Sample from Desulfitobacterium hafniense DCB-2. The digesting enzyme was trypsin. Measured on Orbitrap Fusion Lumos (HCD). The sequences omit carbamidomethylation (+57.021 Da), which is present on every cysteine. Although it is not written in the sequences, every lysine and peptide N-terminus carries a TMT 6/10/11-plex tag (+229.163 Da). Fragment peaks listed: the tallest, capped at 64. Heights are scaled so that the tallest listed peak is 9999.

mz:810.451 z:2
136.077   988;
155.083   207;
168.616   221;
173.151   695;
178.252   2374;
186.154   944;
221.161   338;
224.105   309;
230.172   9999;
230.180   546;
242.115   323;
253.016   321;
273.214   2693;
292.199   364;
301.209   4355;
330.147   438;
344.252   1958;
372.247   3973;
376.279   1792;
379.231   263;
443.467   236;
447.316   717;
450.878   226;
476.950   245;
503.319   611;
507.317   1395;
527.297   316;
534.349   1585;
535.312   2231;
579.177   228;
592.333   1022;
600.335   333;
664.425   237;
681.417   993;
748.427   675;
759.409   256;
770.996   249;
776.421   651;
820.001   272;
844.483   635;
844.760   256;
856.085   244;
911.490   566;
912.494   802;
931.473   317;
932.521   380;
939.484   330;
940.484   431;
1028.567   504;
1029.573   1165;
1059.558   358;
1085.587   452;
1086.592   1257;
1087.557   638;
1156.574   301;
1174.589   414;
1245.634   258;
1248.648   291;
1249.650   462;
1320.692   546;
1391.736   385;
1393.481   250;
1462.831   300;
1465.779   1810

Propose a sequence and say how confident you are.
AAYGPSYFSAK
Match confidence: 99%

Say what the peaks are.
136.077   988 imm Y;
155.083   207 internal GP;
168.616   221 ?;
173.151   695 ?;
178.252   2374 ?;
186.154   944 ?;
221.161   338 ?;
224.105   309 internal GPS-H2O;
230.172   9999 whole tag;
230.180   546 ?;
242.115   323 internal GPS;
253.016   321 ?;
273.214   2693 a1;
292.199   364 ?;
301.209   4355 b1;
330.147   438 ?;
344.252   1958 a2;
372.247   3973 b2;
376.279   1792 y1;
379.231   263 ?;
443.467   236 ?;
447.316   717 y2;
450.878   226 ?;
476.950   245 ?;
503.319   611 ?;
507.317   1395 a3;
527.297   316 ?;
534.349   1585 y3;
535.312   2231 b3;
579.177   228 ?;
592.333   1022 b4;
600.335   333 ?;
664.425   237 ?;
681.417   993 y4;
748.427   675 a6;
759.409   256 ?;
770.996   249 ?;
776.421   651 b6;
820.001   272 ?;
844.483   635 y5;
844.760   256 ?;
856.085   244 ?;
911.490   566 a7;
912.494   802 ?;
931.473   317 ?;
932.521   380 ?;
939.484   330 b7;
940.484   431 ?;
1028.567   504 y7;
1029.573   1165 ?;
1059.558   358 ?;
1085.587   452 y8;
1086.592   1257 ?;
1087.557   638 ?;
1156.574   301 ?;
1174.589   414 ?;
1245.634   258 ?;
1248.648   291 y9;
1249.650   462 ?;
1320.692   546 ?;
1391.736   385 ?;
1393.481   250 ?;
1462.831   300 ?;
1465.779   1810 ?

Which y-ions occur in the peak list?
y1, y2, y3, y4, y5, y7, y8 and y9.

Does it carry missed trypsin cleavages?
Zero missed sites.